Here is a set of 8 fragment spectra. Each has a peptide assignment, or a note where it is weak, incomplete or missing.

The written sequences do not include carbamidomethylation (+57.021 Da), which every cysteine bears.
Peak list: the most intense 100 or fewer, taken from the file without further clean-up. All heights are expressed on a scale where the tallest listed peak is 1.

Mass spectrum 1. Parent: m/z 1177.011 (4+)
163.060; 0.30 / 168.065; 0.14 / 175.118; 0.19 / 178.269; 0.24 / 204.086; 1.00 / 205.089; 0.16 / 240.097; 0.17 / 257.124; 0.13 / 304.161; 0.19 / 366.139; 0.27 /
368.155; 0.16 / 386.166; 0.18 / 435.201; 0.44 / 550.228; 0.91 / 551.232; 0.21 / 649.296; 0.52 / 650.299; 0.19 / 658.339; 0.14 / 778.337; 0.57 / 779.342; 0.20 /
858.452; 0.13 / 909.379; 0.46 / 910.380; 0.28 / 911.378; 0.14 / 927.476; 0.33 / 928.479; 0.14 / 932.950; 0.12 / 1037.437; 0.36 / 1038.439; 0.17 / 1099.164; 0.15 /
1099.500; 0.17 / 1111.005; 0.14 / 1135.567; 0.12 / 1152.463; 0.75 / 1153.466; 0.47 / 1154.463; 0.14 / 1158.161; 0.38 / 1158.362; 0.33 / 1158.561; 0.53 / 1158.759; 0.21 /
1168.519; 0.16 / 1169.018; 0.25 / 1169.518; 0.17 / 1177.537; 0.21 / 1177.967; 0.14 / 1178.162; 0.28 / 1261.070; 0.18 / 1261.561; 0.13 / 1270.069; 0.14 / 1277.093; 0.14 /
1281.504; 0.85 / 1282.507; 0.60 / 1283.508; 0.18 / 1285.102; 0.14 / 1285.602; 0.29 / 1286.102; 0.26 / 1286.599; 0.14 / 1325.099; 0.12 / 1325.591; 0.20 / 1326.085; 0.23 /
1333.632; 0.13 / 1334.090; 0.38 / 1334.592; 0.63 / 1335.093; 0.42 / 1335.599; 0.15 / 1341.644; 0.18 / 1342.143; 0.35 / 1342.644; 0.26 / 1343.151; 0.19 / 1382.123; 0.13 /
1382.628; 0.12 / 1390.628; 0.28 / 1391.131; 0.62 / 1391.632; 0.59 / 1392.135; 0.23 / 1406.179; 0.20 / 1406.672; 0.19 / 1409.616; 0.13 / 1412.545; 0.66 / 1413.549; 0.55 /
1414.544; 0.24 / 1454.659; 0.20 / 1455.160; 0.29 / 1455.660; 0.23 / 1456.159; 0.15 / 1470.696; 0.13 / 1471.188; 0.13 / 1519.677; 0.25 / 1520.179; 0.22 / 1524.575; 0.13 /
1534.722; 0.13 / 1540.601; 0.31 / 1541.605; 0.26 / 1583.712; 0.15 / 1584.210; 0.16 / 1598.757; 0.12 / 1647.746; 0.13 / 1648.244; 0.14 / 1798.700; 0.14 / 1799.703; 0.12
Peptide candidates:
1) KAISEESLS[Phospho]PSEAIANRDQNDTTEIQEQQMEDQMEVDMER 0.85
2) KAISEES[Phospho]LSPSEAIANRDQNDTTEIQEQQMEDQMEVDMER 0.10
The peaks do not settle the modification site.
Mods: phosphorylation on S9 | Share of listed intensity explained: 68% | Bond coverage: 20 of 39
Fragment ions (first sequence): 175.118 y1; 257.124 QQ internal; 304.161 y2; 368.155 QEQ-H2O internal; 386.166 QEQ internal; 435.201 y3; 550.228 y4; 551.232 y4 iso1; 649.296 y5; 650.299 y5 iso1; 658.339 b6; 778.337 y6; 779.342 y6 iso1; 858.452 b8; 909.379 y7; 910.380 y7 iso1; 911.378 y7 iso2; 927.476 b9-H3PO4; 928.479 b9-H3PO4 iso1; 1037.437 y8; 1038.439 y8 iso1; 1111.005 b20++; 1152.463 y9; 1153.466 y9 iso1; 1154.463 y9 iso2; 1168.519 b21++; 1169.018 b21++ iso1; 1169.518 b21++ iso2; 1281.504 y10; 1282.507 y10 iso1; 1283.508 y10 iso2; 1285.102 b24-H3PO4++; 1285.602 b24-H3PO4++ iso1; 1286.102 b24-H3PO4++ iso2; 1286.599 b24-H3PO4++ iso3; 1334.090 b24++; 1334.592 b24++ iso1; 1335.093 b24++ iso2; 1335.599 b24++ iso3; 1341.644 b25-H3PO4++; 1342.143 b25-H3PO4++ iso1; 1342.644 b25-H3PO4++ iso2; 1343.151 b25-H3PO4++ iso3; 1382.123 b25-NH3++; 1382.628 b25-NH3++ iso1; 1390.628 b25++; 1391.131 b25++ iso1; 1391.632 b25++ iso2; 1392.135 b25++ iso3; 1409.616 b13; 1412.545 y11; 1413.549 y11 iso1; 1414.544 y11 iso2; 1454.659 b26++; 1455.160 b26++ iso1; 1455.660 b26++ iso2; 1456.159 b26++ iso3; 1540.601 y12; 1541.605 y12 iso1

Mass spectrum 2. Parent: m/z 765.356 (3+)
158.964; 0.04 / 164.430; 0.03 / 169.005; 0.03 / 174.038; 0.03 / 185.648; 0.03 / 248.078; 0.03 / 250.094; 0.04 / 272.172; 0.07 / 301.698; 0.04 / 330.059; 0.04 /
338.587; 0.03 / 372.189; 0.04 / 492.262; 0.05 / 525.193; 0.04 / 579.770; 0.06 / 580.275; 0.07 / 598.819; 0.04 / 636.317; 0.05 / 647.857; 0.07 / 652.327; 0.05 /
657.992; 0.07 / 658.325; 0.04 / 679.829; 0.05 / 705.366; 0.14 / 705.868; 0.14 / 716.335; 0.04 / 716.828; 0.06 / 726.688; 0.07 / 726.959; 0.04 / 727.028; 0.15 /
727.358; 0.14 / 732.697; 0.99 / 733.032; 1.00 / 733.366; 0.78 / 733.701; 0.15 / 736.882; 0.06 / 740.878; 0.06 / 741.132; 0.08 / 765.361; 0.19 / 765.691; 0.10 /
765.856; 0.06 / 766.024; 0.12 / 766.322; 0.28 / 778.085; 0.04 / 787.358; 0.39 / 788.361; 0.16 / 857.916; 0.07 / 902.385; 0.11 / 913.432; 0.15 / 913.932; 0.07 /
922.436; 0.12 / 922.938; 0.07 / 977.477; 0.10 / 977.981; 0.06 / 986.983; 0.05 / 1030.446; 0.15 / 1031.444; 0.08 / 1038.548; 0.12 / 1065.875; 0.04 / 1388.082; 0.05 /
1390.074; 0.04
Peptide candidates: no peptide assigned

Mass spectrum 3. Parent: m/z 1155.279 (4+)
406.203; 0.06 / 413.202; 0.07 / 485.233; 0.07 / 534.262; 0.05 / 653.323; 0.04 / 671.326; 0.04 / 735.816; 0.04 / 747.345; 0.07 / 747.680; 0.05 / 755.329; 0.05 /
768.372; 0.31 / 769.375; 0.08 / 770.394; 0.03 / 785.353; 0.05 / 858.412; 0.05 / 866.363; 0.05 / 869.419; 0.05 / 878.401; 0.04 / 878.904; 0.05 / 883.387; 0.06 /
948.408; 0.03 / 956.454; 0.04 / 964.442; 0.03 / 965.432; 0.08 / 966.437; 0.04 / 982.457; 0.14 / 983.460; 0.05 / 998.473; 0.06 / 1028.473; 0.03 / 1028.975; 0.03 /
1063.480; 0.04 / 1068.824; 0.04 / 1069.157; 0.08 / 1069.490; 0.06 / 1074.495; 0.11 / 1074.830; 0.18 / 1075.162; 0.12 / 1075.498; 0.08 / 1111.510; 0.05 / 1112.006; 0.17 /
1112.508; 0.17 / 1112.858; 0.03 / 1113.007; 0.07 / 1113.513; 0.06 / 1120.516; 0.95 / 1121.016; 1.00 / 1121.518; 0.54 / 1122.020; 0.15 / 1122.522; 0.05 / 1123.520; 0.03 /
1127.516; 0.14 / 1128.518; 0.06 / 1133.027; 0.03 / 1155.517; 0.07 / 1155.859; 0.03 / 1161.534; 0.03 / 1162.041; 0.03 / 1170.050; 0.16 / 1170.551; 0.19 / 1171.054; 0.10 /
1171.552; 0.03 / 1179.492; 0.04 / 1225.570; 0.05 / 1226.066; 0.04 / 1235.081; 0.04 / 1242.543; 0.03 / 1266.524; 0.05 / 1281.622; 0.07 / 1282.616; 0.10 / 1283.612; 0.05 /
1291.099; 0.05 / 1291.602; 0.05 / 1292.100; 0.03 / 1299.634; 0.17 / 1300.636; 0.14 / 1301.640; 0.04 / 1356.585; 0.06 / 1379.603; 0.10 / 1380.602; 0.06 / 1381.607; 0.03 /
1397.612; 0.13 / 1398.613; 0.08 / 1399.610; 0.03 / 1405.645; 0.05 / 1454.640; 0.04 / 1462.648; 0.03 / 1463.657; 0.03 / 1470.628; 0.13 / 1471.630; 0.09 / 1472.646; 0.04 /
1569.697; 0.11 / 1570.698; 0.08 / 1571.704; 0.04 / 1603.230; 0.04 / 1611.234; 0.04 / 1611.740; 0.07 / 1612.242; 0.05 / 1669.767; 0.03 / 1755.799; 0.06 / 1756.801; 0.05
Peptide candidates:
1) FSSFFNKS[Phospho]ATSLPSLDNNNQVPSSNVSVVNNDGNSTPHQSGSR 0.85
Mods: phosphorylation on S8 | Share of listed intensity explained: 83% | Bond coverage: 19 of 42
Fragment ions: 406.203 y4; 413.202 PSLD internal; 485.233 PSSNV internal; 534.262 y5; 671.326 y6; 735.816 y14++; 747.345 y22+++; 747.680 y22+++ iso1; 768.372 y7; 769.375 y7 iso1; 785.353 y15++; 858.412 b7; 869.419 y8; 878.401 y17++; 878.904 y17++ iso1; 956.454 y9; 998.473 b9-H3PO4; 1028.473 y20++; 1028.975 y20++ iso1; 1074.495 y31+++; 1074.830 y31+++ iso1; 1075.162 y31+++ iso2; 1075.498 y31+++ iso3; 1111.510 y22-H2O++; 1112.006 y22-NH3++; 1112.508 y22-NH3++ iso1; 1113.007 y22-NH3++ iso2; 1113.513 y22-NH3++ iso3; 1120.516 y22++; 1121.016 y22++ iso1; 1121.518 y22++ iso2; 1122.020 y22++ iso3; 1127.516 y11; 1128.518 y11 iso1; 1161.534 y23-NH3++; 1162.041 y23-NH3++ iso1; 1170.050 y23++; 1170.551 y23++ iso1; 1171.054 y23++ iso2; 1171.552 y23++ iso3; 1179.492 b10-H2O; 1225.570 y24-NH3++; 1226.066 y24-NH3++ iso1; 1242.543 y12; 1266.524 b11-H2O; 1291.099 y25++; 1291.602 y25++ iso1; 1292.100 y25++ iso2; 1299.634 b12-H3PO4; 1300.636 b12-H3PO4 iso1; 1301.640 b12-H3PO4 iso2; 1356.585 y13; 1379.603 b12-H2O; 1380.602 b12-H2O iso1; 1381.607 b12-H2O iso2; 1397.612 b12; 1398.613 b12 iso1; 1399.610 b12 iso2; 1462.648 y28++; 1470.628 y14; 1471.630 y14 iso1; 1472.646 y14 iso2; 1569.697 y15; 1570.698 y15 iso1; 1571.704 y15 iso2; 1611.234 y31++; 1611.740 y31++ iso1; 1612.242 y31++ iso2; 1755.799 y17; 1756.801 y17 iso1

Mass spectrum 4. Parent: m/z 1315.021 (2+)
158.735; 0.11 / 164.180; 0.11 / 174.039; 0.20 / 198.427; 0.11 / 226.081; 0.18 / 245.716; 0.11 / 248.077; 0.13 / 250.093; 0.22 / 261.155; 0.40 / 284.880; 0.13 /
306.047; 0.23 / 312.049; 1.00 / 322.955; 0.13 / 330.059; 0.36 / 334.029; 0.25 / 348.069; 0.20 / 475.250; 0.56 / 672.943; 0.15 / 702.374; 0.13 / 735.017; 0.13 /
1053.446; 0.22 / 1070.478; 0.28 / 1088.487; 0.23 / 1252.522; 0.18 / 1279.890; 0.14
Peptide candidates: none found

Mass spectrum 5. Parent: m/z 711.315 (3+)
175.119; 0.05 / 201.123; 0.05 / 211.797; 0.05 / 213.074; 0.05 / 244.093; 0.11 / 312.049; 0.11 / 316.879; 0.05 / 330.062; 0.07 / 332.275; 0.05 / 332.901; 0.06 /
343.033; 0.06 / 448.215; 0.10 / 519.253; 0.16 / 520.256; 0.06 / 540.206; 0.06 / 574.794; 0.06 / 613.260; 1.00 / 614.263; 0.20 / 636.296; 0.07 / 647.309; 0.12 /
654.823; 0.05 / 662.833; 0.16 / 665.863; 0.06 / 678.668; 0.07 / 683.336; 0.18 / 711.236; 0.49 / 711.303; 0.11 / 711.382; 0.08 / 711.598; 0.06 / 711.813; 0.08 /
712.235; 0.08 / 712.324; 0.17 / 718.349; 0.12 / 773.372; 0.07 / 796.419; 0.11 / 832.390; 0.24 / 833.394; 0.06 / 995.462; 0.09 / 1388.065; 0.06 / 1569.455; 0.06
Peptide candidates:
1) IATS[Phospho]QEAIDQYNAQATGDR 0.70
2) IAT[Phospho]SQEAIDQYNAQATGDR 0.25
The peaks do not settle the modification site.
Fragment ions (first sequence): 175.119 y1; 448.215 y4; 519.253 y5; 520.256 y5 iso1; 647.309 y6; 683.336 b7-H3PO4; 718.349 y7; 796.419 b8-H3PO4; 832.390 y8; 833.394 y8 iso1; 995.462 y9

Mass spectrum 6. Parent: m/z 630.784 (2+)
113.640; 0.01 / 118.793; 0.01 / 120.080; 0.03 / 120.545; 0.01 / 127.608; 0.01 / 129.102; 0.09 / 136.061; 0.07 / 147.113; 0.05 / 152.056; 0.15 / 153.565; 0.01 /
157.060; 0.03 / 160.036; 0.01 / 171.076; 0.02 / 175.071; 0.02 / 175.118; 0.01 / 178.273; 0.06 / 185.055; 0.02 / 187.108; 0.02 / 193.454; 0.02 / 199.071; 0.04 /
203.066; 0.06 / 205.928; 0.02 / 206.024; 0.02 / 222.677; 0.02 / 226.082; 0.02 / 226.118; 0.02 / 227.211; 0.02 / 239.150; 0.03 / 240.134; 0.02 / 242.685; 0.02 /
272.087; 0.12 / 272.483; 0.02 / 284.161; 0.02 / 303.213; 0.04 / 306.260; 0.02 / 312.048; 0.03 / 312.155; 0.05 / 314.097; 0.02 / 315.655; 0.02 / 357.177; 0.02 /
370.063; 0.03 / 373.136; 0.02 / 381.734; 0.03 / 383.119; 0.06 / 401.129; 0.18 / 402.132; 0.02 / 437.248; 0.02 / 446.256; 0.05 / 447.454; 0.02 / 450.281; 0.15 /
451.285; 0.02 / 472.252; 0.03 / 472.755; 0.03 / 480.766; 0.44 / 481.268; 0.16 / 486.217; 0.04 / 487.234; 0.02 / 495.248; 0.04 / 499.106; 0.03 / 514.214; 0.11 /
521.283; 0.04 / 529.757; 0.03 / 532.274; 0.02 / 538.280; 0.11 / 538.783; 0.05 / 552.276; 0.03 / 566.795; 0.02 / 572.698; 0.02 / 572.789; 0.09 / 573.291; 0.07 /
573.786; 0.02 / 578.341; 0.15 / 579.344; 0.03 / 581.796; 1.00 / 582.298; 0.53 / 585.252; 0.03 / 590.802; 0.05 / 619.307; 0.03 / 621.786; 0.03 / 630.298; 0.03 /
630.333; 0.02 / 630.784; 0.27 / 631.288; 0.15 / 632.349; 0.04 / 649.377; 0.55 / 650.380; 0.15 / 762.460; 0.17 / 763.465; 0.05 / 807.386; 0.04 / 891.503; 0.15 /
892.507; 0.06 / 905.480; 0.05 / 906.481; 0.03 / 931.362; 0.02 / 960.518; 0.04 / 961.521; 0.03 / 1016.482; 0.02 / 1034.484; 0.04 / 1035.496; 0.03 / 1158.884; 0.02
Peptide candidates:
1) SDS[Phospho]EIAQFRK 0.99
Mods: phosphorylation on S3 | Share of listed intensity explained: 74% | Bond coverage: 8 of 9
Fragment ions: 120.080 immonium F; 129.102 y1-H2O; 147.113 y1; 175.071 a2; 185.055 b2-H2O; 203.066 b2; 272.087 b3-H3PO4; 303.213 y2; 370.063 b3; 381.734 y6++; 401.129 b4-H3PO4; 402.132 b4-H3PO4 iso1; 437.248 y7-H2O++; 446.256 y7++; 450.281 y3; 451.285 y3 iso1; 480.766 y8-H3PO4++; 481.268 y8-H3PO4++ iso1; 499.106 b4; 514.214 b5-H3PO4; 529.757 y8++; 538.280 y9-H3PO4++; 538.783 y9-H3PO4++ iso1; 578.341 y4; 579.344 y4 iso1; 581.796 p-H3PO4++; 582.298 p-H3PO4++ iso1; 585.252 b6-H3PO4; 630.784 p++; 631.288 p++ iso1; 649.377 y5; 650.380 y5 iso1; 762.460 y6; 763.465 y6 iso1; 891.503 y7; 892.507 y7 iso1; 960.518 y8-H3PO4; 961.521 y8-H3PO4 iso1; 1016.482 b9-H3PO4

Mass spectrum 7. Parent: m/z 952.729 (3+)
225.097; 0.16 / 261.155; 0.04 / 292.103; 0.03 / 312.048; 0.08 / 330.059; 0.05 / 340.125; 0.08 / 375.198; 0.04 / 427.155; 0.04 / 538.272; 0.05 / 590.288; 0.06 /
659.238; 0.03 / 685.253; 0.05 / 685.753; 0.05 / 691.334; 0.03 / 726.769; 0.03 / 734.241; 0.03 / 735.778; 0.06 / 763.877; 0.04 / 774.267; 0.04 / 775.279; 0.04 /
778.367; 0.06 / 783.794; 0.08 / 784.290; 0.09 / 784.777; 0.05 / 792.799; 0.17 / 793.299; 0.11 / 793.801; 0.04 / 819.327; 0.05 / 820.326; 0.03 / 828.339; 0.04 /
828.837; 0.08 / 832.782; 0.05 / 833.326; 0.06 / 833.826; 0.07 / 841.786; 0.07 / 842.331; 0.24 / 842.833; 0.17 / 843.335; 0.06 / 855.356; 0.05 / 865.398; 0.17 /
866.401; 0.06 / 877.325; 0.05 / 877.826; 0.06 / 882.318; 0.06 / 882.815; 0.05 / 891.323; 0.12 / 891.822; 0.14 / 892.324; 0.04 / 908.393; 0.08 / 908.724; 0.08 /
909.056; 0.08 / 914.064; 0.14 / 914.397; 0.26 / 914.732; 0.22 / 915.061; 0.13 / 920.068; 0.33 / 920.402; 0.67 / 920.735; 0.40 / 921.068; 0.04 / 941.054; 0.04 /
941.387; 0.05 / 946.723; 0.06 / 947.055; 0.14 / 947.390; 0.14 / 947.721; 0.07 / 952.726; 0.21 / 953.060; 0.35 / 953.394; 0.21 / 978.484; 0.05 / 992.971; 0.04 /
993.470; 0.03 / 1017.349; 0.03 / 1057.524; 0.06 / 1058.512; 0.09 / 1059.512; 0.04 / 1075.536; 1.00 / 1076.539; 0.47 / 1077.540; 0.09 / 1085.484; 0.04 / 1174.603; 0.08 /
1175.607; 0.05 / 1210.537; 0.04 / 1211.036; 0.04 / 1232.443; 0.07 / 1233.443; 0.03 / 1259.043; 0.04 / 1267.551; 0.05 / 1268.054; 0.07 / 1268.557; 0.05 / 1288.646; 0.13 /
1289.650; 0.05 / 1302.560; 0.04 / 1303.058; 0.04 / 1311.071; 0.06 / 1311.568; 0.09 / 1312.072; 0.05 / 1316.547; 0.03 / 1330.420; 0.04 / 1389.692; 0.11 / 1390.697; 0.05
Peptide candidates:
1) HSDSYS[Phospho]DNETNHTNVPISSTGGTNNK 0.99
Mods: phosphorylation on S6 | Share of listed intensity explained: 78% | Bond coverage: 16 of 25
Fragment ions: 225.097 b2; 261.155 y2; 340.125 b3; 375.198 y3; 427.155 b4; 538.272 y11++; 590.288 y6; 659.238 b6-H3PO4; 685.253 b12-H3PO4++; 685.753 b12-H3PO4++ iso1; 691.334 y7; 734.241 b12++; 735.778 b13-H3PO4++; 763.877 y15++; 774.267 b7-H3PO4; 775.279 b7-H3PO4 iso1; 778.367 y8; 792.799 b14-H3PO4++; 793.299 b14-H3PO4++ iso1; 793.801 b14-H3PO4++ iso2; 832.782 b14-H2O++; 841.786 b14++; 842.331 b15-H3PO4++; 842.833 b15-H3PO4++ iso1; 843.335 b15-H3PO4++ iso2; 865.398 y9; 866.401 y9 iso1; 882.318 b15-H2O++; 882.815 b15-H2O++ iso1; 891.323 b15++; 891.822 b15++ iso1; 892.324 b15++ iso2; 920.068 p-H3PO4+++; 920.402 p-H3PO4+++ iso1; 920.735 p-H3PO4+++ iso2; 921.068 p-H3PO4+++ iso3; 946.723 p-H2O+++; 947.055 p-NH3+++; 947.390 p-NH3+++ iso1; 947.721 p-NH3+++ iso2; 952.726 p+++; 953.060 p+++ iso1; 953.394 p+++ iso2; 978.484 y10; 992.971 y19++; 993.470 y19++ iso1; 1017.349 b9-H3PO4; 1057.524 y11-H2O; 1058.512 y11-NH3; 1059.512 y11-NH3 iso1; 1075.536 y11; 1076.539 y11 iso1; 1077.540 y11 iso2; 1174.603 y12; 1175.607 y12 iso1; 1232.443 b11-H3PO4; 1233.443 b11-H3PO4 iso1; 1267.551 y24-H3PO4++; 1268.054 y24-H3PO4++ iso1; 1268.557 y24-H3PO4++ iso2; 1288.646 y13; 1289.650 y13 iso1; 1311.071 y25-H3PO4++; 1311.568 y25-H3PO4++ iso1; 1312.072 y25-H3PO4++ iso2; 1316.547 y24++; 1330.420 b11; 1389.692 y14; 1390.697 y14 iso1

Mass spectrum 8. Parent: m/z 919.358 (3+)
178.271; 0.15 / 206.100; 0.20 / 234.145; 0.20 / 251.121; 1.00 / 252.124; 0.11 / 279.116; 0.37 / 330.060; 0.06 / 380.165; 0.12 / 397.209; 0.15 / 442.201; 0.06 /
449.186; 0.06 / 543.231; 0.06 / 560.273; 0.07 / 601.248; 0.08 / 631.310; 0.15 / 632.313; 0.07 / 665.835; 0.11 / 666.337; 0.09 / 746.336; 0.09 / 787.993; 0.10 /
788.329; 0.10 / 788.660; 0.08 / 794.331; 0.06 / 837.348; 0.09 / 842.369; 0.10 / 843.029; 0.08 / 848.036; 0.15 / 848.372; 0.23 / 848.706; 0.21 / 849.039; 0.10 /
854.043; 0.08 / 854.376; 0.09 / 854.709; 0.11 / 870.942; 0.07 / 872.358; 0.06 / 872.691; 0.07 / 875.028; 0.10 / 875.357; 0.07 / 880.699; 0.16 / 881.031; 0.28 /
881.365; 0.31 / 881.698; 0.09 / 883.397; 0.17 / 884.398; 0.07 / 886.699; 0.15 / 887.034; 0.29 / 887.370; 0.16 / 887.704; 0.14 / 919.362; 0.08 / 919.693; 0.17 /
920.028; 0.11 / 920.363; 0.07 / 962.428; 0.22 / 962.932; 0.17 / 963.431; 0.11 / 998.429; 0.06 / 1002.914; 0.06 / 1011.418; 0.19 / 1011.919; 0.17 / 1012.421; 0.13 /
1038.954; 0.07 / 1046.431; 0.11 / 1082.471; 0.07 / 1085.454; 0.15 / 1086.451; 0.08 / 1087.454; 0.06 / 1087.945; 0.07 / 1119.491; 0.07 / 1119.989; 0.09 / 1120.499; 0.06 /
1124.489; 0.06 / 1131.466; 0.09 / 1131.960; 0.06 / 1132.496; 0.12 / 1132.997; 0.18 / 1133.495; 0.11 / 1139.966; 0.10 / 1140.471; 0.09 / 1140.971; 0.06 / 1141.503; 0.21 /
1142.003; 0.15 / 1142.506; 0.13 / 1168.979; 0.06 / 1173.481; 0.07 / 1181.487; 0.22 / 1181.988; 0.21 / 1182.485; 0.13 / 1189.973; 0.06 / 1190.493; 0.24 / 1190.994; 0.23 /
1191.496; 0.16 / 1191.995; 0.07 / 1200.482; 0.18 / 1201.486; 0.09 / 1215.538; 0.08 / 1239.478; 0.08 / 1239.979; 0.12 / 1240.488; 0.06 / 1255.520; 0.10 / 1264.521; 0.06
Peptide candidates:
1) MFTSTS[Phospho]PRNS[Phospho]SSLDSDHDAYYSK 0.80
2) MFTSTS[Phospho]PRNSS[Phospho]SLDSDHDAYYSK 0.15
The peaks do not settle the modification site.
Fragment ions (first sequence): 234.145 y2; 251.121 a2; 252.124 a2 iso1; 279.116 b2; 380.165 b3; 397.209 y3; 442.201 y7++; 449.186 b4-H2O; 543.231 y9++; 560.273 y4; 631.310 y5; 632.313 y5 iso1; 746.336 y6; 883.397 y7; 884.398 y7 iso1; 886.699 p-H3PO4+++; 887.034 p-H3PO4+++ iso1; 887.370 p-H3PO4+++ iso2; 887.704 p-H3PO4+++ iso3; 919.362 p+++; 919.693 p+++ iso1; 920.028 p+++ iso2; 920.363 p+++ iso3; 962.428 y17-H3PO4++; 962.932 y17-H3PO4++ iso1; 963.431 y17-H3PO4++ iso2; 998.429 y8; 1011.418 y17++; 1011.919 y17++ iso1; 1012.421 y17++ iso2; 1085.454 y9; 1086.451 y9 iso1; 1087.454 y9 iso2; 1139.966 y20-H3PO4++; 1140.471 y20-H3PO4++ iso1; 1140.971 y20-H3PO4++ iso2; 1190.493 y21-H3PO4++; 1190.994 y21-H3PO4++ iso1; 1191.496 y21-H3PO4++ iso2; 1191.995 y21-H3PO4++ iso3; 1200.482 y10; 1201.486 y10 iso1; 1239.478 y21++; 1239.979 y21++ iso1; 1240.488 y21++ iso2

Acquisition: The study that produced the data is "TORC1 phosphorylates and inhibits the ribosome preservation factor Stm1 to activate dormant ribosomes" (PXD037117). Organisms in this study: Saccharomyces cerevisiae and Homo sapiens. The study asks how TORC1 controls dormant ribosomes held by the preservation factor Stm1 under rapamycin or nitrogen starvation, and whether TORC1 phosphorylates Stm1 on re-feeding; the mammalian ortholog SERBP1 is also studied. These spectra were measured on Orbitrap Fusion Lumos.